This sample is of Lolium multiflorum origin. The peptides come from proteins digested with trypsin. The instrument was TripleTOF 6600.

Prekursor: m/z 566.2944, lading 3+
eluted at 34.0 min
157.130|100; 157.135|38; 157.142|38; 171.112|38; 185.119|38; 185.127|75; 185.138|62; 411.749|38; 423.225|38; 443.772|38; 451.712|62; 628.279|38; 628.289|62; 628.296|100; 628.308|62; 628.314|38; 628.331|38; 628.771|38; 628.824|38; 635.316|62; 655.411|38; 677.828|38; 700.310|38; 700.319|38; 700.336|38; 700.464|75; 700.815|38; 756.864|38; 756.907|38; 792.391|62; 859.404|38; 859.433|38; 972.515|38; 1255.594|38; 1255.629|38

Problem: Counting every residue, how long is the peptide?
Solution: Length: 16 residues.

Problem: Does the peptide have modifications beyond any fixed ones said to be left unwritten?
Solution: No, nothing to report.

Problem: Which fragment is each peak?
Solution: 185.13 is b2; 628.31 is y11 2+; 635.32 is y5; 792.39 is y15 2+; 157.14 is a2; 423.23 is y3; 628.82 is b13-H2O 2+; 700.34 is y13 2+; 756.86 is y14 2+; 859.40 is y7; 972.52 is y8; 1255.59 is y11

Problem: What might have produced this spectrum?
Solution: IAIGSPGELSHPDTFR (confident, 99%)